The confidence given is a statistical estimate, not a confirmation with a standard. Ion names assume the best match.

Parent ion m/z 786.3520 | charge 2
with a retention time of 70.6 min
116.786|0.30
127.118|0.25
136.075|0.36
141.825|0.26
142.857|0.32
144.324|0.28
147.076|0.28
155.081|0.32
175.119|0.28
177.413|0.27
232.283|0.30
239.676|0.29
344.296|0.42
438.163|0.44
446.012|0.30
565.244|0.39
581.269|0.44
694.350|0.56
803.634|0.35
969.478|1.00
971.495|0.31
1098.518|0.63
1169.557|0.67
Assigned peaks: 175.12 (y1 +R), 581.27 (y4 +QYD), 694.35 (y5 +L), 969.48 (y7 +FQ), 1098.52 (y8 +E), 1169.56 (y9 +A), 136.08 (Imm-Y)
Candidate: EGDTAEFQLQYDR
Probability: 99%
PTMs: none | Formula: C67H98N18O26 | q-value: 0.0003 | Precursor neutral mass: 1570.689 Da | Order not fixed by the main ion series: E1-T4, F7-Q8, Q10-D12

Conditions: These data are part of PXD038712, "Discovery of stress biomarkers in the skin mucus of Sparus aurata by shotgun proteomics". Origin (species): Sparus aurata. Experimental condition: material: skin mucus; treatment: hypoxia. The protease used was trypsin. Analysis was carried out on Q Exactive.